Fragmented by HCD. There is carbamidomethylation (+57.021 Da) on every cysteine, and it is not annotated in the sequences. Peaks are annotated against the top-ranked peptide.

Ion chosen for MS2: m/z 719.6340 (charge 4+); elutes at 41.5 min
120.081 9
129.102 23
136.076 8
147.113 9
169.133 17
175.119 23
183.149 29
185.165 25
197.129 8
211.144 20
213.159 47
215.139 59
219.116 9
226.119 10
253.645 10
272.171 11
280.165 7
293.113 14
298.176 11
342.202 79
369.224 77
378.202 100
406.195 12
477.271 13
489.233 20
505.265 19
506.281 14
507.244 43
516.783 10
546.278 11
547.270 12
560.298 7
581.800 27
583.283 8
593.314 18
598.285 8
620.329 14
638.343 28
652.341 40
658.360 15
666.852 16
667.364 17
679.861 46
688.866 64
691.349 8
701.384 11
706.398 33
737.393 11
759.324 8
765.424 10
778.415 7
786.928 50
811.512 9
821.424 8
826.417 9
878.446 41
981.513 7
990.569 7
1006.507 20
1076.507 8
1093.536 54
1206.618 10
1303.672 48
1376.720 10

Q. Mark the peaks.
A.
- 175.119: y1+ +R
- 272.171: y2+ +P
- 369.224: y3+ +P
- 506.281: y4+ +H
- 253.645: y4++
- 593.314: y5+ +S
- 706.398: y6+ +L
- 821.424: y7+ +D
- 878.446: y8+ +G
- 1006.507: y9+ +Q
- 1093.536: y10+ +S
- 547.270: y10++
- 1206.618: y11+ +L
- 1303.672: y12+ +P
- 652.341: y12++
- 583.283: b5+
- 826.417: b7+ +SR
- 546.278: b10++ +PPA
- 581.800: b11++ +A
- 638.343: b12++ +L
- 1376.720: b13+ +T
- 688.866: b13++
- 737.393: b14++ +P
- 786.928: b15++ +V
- 1076.507: y10-NH3+
- 226.119: b2-H2O+
- 679.861: b13-H2O++
- 778.415: b15-NH3++
- 169.133: int. PV-CO
- 183.149: int. PL-CO
- 197.129: int. PV
- 211.144: int. PL
- 215.139: int. LT
- 280.165: int. TPV-H2O
- 298.176: int. TPV
- 598.285: int. PLSQGD

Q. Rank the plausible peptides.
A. [Carbamyl]-SLTHTSRPPAALTPVPLSQGDLSHPPR
Estimated probability: 0.99

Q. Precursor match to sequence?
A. m/z calculated: 719.6348. Resulting error: -1.1 ppm.

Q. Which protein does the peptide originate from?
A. PHD finger protein 23 (PHF23, Q9BUL5), residues 153 to 179.

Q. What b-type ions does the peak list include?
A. b5, b7, b10, b11, b12, b13, b14 and b15.